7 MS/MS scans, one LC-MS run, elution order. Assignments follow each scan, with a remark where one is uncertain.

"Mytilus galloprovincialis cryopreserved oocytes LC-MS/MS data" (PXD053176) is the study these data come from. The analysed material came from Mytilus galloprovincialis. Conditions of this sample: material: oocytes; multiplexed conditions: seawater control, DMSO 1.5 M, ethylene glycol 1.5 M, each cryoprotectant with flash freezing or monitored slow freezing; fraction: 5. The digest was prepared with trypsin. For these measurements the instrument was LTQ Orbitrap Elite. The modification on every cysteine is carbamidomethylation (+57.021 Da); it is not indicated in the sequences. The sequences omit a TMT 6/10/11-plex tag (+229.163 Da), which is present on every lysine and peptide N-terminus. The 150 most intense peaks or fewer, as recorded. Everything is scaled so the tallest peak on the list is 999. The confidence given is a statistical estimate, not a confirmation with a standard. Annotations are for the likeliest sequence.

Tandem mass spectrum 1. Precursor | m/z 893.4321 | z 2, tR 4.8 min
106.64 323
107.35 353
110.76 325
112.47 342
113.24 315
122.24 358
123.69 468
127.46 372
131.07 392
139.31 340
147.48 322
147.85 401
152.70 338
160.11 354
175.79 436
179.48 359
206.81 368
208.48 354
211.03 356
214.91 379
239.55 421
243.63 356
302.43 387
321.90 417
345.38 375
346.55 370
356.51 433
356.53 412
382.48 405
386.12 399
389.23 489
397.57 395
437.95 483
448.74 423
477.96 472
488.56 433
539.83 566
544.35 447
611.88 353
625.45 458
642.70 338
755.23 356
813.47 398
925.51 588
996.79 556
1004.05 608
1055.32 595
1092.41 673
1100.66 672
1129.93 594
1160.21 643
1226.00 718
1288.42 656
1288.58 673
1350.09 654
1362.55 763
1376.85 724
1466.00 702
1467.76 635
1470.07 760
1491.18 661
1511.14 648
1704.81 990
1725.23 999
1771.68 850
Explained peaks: none made
Match: no reliable match
Measured neutral mass: 1784.850 Da

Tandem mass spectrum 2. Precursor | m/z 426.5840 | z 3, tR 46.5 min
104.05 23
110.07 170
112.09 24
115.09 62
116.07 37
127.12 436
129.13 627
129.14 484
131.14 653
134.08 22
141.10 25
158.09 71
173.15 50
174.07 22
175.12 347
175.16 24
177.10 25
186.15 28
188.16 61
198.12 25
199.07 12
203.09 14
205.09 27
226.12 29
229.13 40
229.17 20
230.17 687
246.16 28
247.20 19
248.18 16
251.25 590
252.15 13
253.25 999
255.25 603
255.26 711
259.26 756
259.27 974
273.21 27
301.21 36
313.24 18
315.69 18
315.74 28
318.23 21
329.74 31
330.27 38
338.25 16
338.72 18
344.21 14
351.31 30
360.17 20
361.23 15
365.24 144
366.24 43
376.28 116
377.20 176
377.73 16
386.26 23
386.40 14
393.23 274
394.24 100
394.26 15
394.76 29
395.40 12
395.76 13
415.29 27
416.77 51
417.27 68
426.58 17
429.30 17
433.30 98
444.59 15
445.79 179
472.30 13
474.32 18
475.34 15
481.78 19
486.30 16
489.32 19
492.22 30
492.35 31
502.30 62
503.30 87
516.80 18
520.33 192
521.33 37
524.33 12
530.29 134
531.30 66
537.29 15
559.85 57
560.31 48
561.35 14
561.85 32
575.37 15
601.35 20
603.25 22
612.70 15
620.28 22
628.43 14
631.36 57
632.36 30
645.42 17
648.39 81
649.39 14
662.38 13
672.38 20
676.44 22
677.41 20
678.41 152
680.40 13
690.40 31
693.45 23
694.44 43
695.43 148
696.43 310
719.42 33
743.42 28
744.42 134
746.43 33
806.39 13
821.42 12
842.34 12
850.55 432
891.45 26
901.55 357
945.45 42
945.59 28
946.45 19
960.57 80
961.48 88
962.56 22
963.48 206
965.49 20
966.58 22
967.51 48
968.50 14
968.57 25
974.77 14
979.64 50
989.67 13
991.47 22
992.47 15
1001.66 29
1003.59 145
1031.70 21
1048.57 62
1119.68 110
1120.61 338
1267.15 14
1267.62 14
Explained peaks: 230.17 is tag ion; 131.14 is tag reporter; 129.13 is tag reporter; 129.14 is tag reporter; 127.12 is tag reporter; 901.55 is b4; 175.12 is y1; 377.20 is y3; 158.09 is y1-NH3; 229.13 is y2-NH3; 301.21 is b1; 329.74 is b2++; 492.22 is y4; 246.16 is y2; 273.21 is a1; 112.09 is imm R-NH3; 104.05 is imm M; 603.25 is y5-NH3; 620.28 is y5; 360.17 is y3-NH3; 516.80 is b5++; 426.58 is precursor+++
Match: AKQDMAR
Reliability: good, 90%
Other candidates: none in contention
Modified residues: only the fixed ones; Protein's organism: Homo sapiens; Measured neutral mass: 1276.730 Da

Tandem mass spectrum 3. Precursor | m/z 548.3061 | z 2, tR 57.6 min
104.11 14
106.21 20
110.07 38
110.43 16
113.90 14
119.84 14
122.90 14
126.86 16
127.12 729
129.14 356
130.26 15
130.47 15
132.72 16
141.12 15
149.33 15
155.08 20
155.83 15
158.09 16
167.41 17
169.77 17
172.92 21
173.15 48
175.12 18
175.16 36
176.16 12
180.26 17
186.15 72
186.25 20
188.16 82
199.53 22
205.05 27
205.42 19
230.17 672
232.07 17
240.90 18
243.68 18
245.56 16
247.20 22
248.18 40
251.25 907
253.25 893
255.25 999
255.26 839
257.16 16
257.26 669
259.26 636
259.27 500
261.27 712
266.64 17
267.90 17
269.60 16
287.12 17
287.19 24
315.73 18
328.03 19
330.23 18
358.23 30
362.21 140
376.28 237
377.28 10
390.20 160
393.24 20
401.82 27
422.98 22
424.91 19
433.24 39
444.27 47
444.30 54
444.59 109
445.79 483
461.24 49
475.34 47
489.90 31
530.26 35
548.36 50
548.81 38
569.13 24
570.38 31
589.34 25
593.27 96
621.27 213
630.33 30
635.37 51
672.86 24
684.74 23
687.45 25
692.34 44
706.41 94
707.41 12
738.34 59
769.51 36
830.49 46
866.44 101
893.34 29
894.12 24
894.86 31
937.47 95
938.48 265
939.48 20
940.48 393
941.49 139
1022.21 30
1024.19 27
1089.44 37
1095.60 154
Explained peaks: none made
Match: unidentified
Measured neutral mass: 1094.598 Da

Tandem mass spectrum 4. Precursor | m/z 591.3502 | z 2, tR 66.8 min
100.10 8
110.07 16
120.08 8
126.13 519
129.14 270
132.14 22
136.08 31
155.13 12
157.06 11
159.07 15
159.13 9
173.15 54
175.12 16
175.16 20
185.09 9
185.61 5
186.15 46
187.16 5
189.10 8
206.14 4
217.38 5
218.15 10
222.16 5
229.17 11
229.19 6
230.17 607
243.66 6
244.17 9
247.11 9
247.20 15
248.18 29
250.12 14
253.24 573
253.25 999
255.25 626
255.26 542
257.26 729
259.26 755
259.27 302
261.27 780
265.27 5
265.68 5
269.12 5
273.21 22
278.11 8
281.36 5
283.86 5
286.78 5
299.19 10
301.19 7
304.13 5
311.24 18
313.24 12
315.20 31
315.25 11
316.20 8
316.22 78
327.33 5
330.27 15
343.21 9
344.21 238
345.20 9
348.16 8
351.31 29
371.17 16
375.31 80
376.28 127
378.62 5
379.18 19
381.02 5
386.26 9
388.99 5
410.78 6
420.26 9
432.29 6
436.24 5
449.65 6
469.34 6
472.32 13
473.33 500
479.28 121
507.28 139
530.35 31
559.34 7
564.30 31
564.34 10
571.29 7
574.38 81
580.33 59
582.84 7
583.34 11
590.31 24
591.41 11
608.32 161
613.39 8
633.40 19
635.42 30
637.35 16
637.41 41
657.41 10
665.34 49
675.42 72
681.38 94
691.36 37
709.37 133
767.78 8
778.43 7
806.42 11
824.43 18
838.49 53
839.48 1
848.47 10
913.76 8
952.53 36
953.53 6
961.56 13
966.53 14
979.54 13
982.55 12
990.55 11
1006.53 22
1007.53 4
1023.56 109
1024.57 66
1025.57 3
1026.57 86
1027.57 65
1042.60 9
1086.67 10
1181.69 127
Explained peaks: none made
Match: unknown
Measured neutral mass: 1180.686 Da

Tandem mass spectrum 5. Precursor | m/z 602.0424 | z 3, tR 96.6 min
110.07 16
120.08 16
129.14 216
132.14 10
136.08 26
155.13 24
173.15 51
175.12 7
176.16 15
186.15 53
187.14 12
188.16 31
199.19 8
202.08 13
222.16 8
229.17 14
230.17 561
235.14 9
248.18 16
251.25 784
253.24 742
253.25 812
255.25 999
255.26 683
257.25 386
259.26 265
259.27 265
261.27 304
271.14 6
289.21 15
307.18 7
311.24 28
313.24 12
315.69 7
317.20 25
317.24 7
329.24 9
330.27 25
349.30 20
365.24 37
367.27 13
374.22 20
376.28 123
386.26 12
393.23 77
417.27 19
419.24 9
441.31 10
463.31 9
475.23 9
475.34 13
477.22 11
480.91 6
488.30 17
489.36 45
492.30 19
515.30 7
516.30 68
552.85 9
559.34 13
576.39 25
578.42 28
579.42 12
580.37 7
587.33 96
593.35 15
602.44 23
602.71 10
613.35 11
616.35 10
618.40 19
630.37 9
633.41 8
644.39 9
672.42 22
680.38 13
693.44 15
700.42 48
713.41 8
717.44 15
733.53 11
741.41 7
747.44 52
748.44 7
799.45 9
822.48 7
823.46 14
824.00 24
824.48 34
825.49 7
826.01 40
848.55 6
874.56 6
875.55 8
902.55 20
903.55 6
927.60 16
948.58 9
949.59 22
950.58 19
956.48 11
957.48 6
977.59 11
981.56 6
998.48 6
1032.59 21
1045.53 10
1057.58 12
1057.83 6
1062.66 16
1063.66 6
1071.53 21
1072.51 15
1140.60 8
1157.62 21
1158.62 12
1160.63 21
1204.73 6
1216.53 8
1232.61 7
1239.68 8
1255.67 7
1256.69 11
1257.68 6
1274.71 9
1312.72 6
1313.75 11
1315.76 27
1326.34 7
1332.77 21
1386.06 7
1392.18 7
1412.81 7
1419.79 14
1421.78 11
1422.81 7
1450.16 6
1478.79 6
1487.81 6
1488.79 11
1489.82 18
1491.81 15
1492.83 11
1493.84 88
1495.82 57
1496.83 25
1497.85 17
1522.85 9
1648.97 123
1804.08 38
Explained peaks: 230.17 is tag ion; 129.14 is tag reporter; 376.28 is y1; 587.33 is b5; 516.30 is b4; 747.44 is y4; 700.42 is b6; 489.36 is y2; 1315.76 is b9; 317.20 is b1; 672.42 is a6; 374.22 is b2; 417.27 is a3; 618.40 is y3; 488.30 is a4; 289.21 is a1; 559.34 is a5; 552.85 is y5++; 748.44 is y4 M+1
Match: SGAAAIKEELK
Reliability: good, 90%
Other candidates: none in contention
Modified residues: only the fixed ones; Protein's organism: Mytilus galloprovincialis; Measured neutral mass: 1803.105 Da

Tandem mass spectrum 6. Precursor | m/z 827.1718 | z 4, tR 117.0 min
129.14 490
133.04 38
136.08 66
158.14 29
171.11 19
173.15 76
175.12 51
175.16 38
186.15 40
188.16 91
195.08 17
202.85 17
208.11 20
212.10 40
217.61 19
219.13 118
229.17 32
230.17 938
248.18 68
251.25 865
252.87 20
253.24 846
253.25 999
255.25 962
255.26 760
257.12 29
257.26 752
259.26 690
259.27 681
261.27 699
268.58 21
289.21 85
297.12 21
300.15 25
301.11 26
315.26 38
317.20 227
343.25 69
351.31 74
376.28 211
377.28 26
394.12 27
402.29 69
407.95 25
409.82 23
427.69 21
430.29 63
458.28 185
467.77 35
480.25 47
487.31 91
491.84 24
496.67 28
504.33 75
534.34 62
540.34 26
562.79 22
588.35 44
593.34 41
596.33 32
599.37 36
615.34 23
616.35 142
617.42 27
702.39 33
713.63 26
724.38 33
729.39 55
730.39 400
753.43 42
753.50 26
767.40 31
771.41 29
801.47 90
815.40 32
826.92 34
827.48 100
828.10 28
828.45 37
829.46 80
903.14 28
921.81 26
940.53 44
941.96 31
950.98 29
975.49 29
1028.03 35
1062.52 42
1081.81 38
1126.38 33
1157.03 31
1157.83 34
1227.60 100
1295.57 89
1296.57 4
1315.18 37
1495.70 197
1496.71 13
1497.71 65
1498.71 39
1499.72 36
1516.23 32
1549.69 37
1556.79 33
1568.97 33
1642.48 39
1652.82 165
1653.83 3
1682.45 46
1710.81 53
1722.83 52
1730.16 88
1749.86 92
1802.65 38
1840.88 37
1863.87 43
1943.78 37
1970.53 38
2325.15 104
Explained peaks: 230.17 is tag ion; 129.14 is tag reporter; 730.39 is y6; 1749.86 is b11; 136.08 is imm Y; 175.12 is y1; 480.25 is y4; 940.53 is y8; 593.34 is y5; 133.04 is imm C(cam); 467.77 is b4++; 1556.79 is y13; 767.40 is b9++
Match: TMKDQQIDDTDCNLQTPLHLAAYR
Reliability: good, 90%
Other candidates: none in contention
Modified residues: only the fixed ones; Protein's organism: Mytilus galloprovincialis; Measured neutral mass: 3304.658 Da

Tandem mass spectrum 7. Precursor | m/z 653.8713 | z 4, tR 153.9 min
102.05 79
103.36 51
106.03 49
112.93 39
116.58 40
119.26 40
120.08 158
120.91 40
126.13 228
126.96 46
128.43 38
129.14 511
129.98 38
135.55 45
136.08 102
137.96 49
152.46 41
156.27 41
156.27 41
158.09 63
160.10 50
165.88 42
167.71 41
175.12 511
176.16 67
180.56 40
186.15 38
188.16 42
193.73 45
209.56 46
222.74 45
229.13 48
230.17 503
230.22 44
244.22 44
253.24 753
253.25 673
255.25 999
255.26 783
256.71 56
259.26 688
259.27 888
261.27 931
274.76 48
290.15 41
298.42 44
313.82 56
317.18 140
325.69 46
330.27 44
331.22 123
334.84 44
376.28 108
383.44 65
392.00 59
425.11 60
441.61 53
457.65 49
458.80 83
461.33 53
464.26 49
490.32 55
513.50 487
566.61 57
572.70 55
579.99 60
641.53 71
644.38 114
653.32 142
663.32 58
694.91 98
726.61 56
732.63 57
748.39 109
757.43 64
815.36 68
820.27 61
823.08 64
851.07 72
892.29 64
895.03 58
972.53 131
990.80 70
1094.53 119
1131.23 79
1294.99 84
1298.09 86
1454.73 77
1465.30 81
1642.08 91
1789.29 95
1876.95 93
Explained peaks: 129.14 is tag reporter; 175.12 is y1; 230.17 is tag ion; 126.13 is tag reporter; 120.08 is imm F; 331.22 is b1; 644.38 is b7++; 694.91 is b8++; 458.80 is b4++; 102.05 is imm E; 158.09 is y1-NH3; 290.15 is y2
Match: TLKDELETIEGMKFDR
Reliability: fair, 75%
Other candidates: something else, speculative, 25%
Measured neutral mass: 2611.456 Da